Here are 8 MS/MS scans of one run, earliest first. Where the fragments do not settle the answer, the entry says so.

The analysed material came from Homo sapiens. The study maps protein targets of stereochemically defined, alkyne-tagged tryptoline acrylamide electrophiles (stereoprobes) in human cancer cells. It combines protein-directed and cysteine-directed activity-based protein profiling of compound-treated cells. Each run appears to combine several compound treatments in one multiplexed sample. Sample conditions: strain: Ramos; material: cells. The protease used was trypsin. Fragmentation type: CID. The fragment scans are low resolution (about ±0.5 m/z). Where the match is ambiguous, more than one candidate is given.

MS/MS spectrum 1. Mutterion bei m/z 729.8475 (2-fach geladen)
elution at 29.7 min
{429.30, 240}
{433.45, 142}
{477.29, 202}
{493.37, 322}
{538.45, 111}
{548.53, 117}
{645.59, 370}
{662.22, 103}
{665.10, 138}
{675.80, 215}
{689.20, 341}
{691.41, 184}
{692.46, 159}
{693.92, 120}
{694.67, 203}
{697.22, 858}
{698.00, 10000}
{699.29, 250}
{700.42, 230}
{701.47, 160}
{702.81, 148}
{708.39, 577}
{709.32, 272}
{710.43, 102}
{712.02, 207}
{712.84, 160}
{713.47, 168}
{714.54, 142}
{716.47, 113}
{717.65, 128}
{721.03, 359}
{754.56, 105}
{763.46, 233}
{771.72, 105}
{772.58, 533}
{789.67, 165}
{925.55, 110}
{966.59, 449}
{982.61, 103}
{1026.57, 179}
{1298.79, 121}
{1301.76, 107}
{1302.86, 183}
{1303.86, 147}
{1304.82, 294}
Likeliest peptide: [+304.2071]-QTWMDNM[+15.9949]GR
Conf.: 0.45
Other contenders: [+304.2071]-QTWM[+15.9949]DNMGR (0.40)
Identified fragments (best match):
493.37  y4
966.59  b5
721.03  prec-H2O++

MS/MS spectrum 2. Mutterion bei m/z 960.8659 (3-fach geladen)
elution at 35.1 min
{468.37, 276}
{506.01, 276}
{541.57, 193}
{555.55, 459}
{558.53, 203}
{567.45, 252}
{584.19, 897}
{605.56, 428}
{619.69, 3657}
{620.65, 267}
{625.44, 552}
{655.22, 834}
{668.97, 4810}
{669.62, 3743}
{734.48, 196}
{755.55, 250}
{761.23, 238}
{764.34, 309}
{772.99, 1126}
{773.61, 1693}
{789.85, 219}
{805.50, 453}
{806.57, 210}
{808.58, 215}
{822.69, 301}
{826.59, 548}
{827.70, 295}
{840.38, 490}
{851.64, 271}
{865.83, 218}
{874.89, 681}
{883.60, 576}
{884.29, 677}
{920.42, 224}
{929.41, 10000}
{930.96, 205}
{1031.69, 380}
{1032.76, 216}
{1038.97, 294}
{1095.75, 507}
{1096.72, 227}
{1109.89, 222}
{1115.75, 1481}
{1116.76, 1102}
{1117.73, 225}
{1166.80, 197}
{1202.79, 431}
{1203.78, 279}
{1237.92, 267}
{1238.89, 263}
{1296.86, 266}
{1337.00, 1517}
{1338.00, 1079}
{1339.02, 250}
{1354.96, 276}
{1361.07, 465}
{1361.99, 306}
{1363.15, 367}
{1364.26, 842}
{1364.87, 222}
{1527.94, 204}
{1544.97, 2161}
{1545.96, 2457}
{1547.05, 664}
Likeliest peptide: [+304.2071]-EK[+304.2071]GSVGAVPSGTSPGGVATTAAAGSR
Conf.: 0.90
Identified fragments:
734.48  y8
805.50  y9 +A
1115.75  y13
558.53  y13++
1202.79  y14 +S
1544.97  y18
772.99  y18++
822.69  y19++ +V
506.01  b4++
1109.89  b5 +V
555.55  b5++
1166.80  b6 +G
584.19  b6++
1237.92  b7 +A
619.69  b7++
1337.00  b8 +V
668.97  b8++
761.23  b10++ +PS
883.60  b13++ +GTS
1038.97  b17++
806.57  y9 isotope
1116.76  y13 isotope
1203.78  y14 isotope
1238.89  b7 isotope
1338.00  b8 isotope
1545.96  y18 isotope

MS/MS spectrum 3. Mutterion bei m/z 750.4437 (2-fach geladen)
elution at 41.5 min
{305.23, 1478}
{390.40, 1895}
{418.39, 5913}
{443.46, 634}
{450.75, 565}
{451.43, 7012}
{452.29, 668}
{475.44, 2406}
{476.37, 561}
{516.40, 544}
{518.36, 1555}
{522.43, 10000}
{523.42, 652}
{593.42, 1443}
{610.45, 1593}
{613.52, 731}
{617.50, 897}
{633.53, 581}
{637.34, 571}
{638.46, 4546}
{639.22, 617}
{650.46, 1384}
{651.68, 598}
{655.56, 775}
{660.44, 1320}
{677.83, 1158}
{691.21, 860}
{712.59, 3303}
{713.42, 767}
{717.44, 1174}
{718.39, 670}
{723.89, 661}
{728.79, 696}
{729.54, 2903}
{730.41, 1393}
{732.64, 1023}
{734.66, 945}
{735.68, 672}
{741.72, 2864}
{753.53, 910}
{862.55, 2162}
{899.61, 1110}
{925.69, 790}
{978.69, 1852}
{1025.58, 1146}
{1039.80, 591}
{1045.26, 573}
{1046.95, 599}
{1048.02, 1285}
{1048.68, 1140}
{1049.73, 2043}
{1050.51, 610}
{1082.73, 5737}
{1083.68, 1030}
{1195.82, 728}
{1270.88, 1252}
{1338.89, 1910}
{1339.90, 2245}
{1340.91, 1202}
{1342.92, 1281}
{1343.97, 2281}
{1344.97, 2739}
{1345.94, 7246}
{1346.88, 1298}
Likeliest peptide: [+304.2071]-LGYDPQAK[+304.2071]
Conf.: 0.99
Identified fragments:
451.43  y1 +K[+304.2071]
522.43  y2 +A
650.46  y3 +Q
862.55  y5 +DP
1025.58  y6 +Y
1082.73  y7 +G
418.39  b1 +[+304.2071]-L
475.44  b2 +G
638.46  b3 +Y
753.53  b4 +D
978.69  b6 +PQ
1049.73  b7 +A
633.53  y3-NH3
729.54  y4-H2O
390.40  a1
610.45  a3
741.72  prec-H2O++
452.29  y1 isotope
476.37  b2 isotope
523.42  y2 isotope
730.41  y4-H2O isotope
1083.68  y7 isotope

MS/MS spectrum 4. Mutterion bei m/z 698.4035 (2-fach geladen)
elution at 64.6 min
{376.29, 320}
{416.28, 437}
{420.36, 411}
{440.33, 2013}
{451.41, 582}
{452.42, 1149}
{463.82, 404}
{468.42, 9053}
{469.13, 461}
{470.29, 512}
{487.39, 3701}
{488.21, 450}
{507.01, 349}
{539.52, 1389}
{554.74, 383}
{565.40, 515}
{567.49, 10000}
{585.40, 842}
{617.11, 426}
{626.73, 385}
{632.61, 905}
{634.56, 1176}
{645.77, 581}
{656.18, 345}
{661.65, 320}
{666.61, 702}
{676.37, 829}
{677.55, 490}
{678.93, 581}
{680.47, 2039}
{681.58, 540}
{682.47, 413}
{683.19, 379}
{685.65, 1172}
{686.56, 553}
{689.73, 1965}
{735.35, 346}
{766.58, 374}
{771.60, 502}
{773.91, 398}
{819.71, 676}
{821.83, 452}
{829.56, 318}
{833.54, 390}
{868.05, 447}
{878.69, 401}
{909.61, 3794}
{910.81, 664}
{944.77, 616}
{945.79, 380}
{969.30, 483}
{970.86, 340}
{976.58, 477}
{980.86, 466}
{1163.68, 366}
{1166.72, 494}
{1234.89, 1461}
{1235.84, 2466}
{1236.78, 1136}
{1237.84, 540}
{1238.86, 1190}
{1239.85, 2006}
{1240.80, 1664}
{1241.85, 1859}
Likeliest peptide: [+304.2071]-FTQLDAQLR
Conf.: 0.90
Identified fragments:
416.28  y3 +QLR
487.39  y4 +A
452.42  b1 +[+304.2071]-F
909.61  b5
470.29  y4-NH3
585.40  y5-NH3
766.58  a4
689.73  prec-H2O++
488.21  y4 isotope
910.81  b5 isotope

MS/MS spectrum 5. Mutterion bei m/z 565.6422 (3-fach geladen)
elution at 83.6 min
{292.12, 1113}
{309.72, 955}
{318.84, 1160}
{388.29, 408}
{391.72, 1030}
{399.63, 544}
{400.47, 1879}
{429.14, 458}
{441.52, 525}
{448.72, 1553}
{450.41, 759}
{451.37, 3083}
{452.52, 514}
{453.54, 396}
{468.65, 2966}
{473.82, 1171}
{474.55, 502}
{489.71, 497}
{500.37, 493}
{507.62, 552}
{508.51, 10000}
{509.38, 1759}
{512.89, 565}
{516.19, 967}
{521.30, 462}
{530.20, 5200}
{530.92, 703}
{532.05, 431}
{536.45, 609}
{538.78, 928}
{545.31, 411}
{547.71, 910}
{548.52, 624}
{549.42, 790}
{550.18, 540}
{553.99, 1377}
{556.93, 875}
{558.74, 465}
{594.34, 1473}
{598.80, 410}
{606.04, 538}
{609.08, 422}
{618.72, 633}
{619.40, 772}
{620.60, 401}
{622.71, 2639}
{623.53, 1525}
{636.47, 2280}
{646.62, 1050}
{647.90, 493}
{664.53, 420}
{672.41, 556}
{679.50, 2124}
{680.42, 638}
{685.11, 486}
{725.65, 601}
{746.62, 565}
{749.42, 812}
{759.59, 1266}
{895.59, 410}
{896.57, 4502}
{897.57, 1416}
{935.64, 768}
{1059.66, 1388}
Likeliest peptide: [+304.2071]-WEEFYQGK[+304.2071]
Conf.: 0.99
Identified fragments:
451.37  y1 +K[+304.2071]
508.51  y2 +G
636.47  y3 +Q
318.84  y3++
400.47  y4++ +Y
473.82  y5++ +F
538.78  y6++ +E
749.42  b3 +[+304.2071]-WEE
896.57  b4 +F
448.72  b4++
1059.66  b5 +Y
530.20  b5++
452.52  y1 isotope
509.38  y2 isotope
897.57  b4 isotope

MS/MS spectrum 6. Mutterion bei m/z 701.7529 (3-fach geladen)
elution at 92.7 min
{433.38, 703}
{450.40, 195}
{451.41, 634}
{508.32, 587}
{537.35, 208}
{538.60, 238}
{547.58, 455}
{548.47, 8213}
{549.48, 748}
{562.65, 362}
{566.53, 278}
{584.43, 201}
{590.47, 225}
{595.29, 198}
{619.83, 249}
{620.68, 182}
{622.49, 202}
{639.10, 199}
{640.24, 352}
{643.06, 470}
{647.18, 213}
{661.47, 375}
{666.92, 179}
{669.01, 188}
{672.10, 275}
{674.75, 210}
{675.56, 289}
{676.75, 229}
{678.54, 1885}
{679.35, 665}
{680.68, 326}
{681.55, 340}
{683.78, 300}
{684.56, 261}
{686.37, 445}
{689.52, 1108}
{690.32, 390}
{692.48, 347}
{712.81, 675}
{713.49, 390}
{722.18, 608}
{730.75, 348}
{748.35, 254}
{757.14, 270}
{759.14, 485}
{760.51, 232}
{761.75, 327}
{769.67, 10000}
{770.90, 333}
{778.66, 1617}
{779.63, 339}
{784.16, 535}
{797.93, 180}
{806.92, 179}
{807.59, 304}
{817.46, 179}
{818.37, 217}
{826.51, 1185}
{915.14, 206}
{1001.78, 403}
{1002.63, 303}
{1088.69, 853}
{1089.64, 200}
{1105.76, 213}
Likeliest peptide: [+304.2071]-QPGVDSLSPVASLPK[+304.2071]
Conf.: 0.99
Identified fragments:
451.41  y1 +K[+304.2071]
548.47  y2 +P
661.47  y3 +L
759.14  y12++
1001.78  b7
1088.69  b8 +S
678.54  b11++ +PVA
769.67  b13-H2O++
778.66  b13++ or y13-H2O++
549.48  y2 isotope
1002.63  b7 isotope
1089.64  b8 isotope

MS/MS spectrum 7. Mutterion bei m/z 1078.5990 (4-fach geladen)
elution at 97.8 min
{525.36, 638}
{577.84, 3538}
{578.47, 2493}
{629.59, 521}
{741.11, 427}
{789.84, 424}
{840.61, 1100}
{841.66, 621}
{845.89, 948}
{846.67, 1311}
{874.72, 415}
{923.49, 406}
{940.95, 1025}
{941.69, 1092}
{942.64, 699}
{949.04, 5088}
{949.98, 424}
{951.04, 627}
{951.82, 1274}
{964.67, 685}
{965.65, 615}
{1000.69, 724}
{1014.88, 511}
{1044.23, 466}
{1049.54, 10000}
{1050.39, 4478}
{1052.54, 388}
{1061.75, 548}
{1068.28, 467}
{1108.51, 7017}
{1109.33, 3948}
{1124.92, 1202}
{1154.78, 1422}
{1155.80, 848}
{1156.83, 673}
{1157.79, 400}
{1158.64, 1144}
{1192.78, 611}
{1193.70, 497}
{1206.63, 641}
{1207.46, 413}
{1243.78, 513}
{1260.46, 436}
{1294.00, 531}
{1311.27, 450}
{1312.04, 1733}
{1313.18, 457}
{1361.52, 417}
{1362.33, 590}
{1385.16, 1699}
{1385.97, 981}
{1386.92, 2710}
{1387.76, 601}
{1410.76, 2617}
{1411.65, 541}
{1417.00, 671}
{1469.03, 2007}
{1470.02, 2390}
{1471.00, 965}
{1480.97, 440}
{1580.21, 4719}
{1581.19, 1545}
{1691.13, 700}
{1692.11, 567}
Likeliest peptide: [+304.2071]-ETPGRPPDPTGAPLPGPTGDPVK[+304.2071]PTSLETPSAPLLSR
Conf.: 0.98
Identified fragments:
840.61  y8
941.69  y9 +T
1469.03  y14
1000.69  y16++ +VK[+304.2071]
1049.54  y17++ +P
1311.27  y23++
1154.78  b8
577.84  b8++
1480.97  b12
741.11  b12++
1691.13  b14 +PL
1108.51  b20++
845.89  b14++ or b5
841.66  y8 isotope
1155.80  b8 isotope
1692.11  b14 isotope

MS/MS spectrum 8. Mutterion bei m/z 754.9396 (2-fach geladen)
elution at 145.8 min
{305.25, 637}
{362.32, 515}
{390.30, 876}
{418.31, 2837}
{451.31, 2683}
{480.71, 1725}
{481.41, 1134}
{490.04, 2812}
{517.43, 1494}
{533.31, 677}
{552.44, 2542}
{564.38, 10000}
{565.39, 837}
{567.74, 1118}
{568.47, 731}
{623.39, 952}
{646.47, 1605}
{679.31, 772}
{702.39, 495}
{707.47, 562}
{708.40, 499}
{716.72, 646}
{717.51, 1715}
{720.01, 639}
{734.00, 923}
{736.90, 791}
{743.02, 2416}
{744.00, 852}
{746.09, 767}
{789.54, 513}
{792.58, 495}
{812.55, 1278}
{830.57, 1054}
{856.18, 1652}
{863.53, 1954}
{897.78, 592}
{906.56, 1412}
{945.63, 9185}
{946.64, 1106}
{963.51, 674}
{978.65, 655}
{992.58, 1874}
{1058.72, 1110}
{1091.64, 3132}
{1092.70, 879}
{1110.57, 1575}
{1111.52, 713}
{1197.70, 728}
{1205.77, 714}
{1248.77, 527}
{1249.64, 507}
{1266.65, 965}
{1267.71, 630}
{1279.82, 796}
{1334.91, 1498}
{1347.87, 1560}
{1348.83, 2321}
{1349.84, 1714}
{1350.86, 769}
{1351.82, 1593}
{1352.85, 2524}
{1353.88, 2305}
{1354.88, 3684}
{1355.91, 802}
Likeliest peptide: [+304.2071]-LVEALDLFER
Conf.: 0.99
Identified fragments:
451.31  y3 +FER
564.38  y4 +L
679.31  y5 +D
792.58  y6 +L
863.53  y7 +A
992.58  y8 +E
1091.64  y9 +V
418.31  b1 +[+304.2071]-L
517.43  b2 +V
646.47  b3 +E
717.51  b4 +A
830.57  b5 +L
945.63  b6 +D
1058.72  b7 +L
1205.77  b8 +F
1334.91  b9 +E
812.55  b5-H2O
390.30  a1
746.09  prec-H2O++
565.39  y4 isotope
946.64  b6 isotope
1092.70  y9 isotope